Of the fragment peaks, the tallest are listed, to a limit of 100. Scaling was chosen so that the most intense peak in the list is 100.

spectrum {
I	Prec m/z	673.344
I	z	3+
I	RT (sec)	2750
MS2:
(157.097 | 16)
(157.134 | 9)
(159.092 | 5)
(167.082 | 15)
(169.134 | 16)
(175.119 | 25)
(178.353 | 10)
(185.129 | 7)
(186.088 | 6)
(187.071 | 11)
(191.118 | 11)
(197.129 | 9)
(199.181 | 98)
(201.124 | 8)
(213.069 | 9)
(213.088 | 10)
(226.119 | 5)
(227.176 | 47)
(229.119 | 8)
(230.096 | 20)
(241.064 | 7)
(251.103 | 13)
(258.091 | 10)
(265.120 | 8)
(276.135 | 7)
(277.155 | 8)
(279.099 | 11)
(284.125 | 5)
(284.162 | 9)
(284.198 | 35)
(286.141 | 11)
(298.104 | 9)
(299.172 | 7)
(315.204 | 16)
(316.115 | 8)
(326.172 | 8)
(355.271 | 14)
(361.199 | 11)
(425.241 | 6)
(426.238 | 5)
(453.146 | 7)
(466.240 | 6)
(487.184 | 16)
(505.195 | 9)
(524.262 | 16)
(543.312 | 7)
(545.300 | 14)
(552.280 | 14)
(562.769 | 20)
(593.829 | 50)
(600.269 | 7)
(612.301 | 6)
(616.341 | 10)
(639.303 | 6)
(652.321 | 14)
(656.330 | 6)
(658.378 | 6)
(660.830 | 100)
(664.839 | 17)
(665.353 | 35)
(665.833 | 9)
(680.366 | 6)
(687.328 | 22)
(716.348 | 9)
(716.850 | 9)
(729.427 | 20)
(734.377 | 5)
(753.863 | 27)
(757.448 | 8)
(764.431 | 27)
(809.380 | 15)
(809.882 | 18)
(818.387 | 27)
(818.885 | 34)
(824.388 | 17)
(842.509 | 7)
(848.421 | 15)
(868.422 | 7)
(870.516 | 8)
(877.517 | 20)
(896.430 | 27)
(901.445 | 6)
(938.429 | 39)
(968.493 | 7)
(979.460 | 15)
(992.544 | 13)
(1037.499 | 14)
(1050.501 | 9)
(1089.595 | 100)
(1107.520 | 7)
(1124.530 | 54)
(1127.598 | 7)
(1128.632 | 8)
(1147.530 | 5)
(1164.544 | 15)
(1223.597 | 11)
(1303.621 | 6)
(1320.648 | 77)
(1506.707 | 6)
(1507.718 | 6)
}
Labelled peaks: 175.12 [y1 +R], 361.20 [y2 +W], 524.26 [y3 +Y], 687.33 [y4 +Y], 824.39 [y5 +H], 938.43 [y6 +N], 1037.50 [y7 +V], 1124.53 [y8 +S], 562.77 [y8++], 1223.60 [y9 +V], 612.30 [y9++], 1320.65 [y10 +P], 660.83 [y10++], 1506.71 [y12 +GE], 753.86 [y12++], 818.39 [y13++ +E], 896.43 [y15++ +GV], 227.18 [b2 +LL], 284.20 [b3 +G], 1303.62 [y10-NH3], 652.32 [y10-NH3++], 716.35 [y11-H2O++], 809.38 [y13-H2O++], 680.37 [b7-H2O], 199.18 [a2], 157.10 [internal-GV], 169.13 [internal-PV-CO], 187.07 [internal-EG], 197.13 [internal-PV], 201.12 [internal-VE-CO], 229.12 [internal-VE], 284.13 [internal-GEP], 284.16 [internal-PVS], 286.14 [internal-GVE], 298.10 [internal-EGE-H2O], 316.12 [internal-EGE], 326.17 [internal-EPV], 159.09 [imm W], 716.85 [y11-H2O++ isotope], 809.88 [y13-H2O++ isotope], 818.89 [y13++ isotope], 1507.72 [y12 isotope]
Rank 1: LLGVEGEPVSVNHYYWR
Certainty: 99%
Formula: C94H136N24O26
Calculated mass: 2017.0058 Da
Matched intensity: 55%
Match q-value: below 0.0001
Order not fixed by the main ion series: G6-E7
Looks chimeric with: AFGAELVLTEPAK, charge 2, m/z 673.37; its peaks: 276.14 [b3], 315.20 [y3], 658.38 [y6], 757.45 [y7]

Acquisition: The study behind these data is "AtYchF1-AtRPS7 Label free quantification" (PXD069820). Origin (species): Arabidopsis thaliana. Proteins were cut into peptides with trypsin. Peptides were fragmented with HCD and the spectra were recorded on Orbitrap Fusion Lumos.